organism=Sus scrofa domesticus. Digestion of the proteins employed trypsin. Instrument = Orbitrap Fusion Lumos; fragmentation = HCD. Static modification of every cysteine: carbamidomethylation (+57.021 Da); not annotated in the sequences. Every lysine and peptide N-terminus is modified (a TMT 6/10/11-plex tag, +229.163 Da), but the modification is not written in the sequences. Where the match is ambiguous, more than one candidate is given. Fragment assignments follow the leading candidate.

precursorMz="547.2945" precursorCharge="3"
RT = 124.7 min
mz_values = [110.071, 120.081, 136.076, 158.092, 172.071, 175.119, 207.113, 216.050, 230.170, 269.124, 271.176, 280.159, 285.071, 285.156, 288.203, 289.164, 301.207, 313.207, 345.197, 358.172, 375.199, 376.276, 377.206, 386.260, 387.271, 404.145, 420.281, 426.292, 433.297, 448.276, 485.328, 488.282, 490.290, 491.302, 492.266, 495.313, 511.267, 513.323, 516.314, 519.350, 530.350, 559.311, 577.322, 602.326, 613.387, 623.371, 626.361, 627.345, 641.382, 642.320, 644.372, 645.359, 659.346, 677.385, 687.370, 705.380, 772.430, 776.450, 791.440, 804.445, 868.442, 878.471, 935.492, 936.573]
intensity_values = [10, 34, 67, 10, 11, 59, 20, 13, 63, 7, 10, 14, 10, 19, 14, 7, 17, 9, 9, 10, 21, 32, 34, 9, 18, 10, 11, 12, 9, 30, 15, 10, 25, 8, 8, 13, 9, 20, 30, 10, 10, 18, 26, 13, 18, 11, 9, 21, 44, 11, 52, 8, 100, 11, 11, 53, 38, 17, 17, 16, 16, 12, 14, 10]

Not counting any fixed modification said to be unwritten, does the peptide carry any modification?
Yes; oxidation on M1.

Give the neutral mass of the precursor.
1638.862 Da, calculated as (m/z − 1.00728) × 3.

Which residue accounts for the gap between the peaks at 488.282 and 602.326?
It works out to 114.044, which fits asparagine (N) (residue mass 114.043).

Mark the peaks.
- y1 +R, 175.119
- y3 +AE, 375.199
- y4 +I, 488.282
- y5 +N, 602.326
- y6 +G, 659.346
- y7 +L, 772.430
- y8 +Y, 935.492
- b1 +M(+15.99), 377.206
- b2 +L, 490.290
- b3 +S, 577.322
- b4 +Q, 705.380
- b5 +Y, 868.442
- y1-NH3, 158.092
- y3-NH3, 358.172
- y6-NH3, 642.320
- b2-CH4SO, 426.292
- b3-CH4SO, 513.323
- b3-H2O, 559.311
- b4-CH4SO, 641.382
- b4-H2O, 687.370
- b5-CH4SO, 804.445
- a4, 677.385
- internal-GN, 172.071
- internal-LGN, 285.156
- imm(Y), 136.076
- tag ion, 230.170

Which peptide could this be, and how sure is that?
M(+15.99)LSQYLGNIAER (99%)

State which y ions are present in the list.
y1, y3, y4, y5, y6, y7 and y8.

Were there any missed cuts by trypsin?
Missed cleavages: none.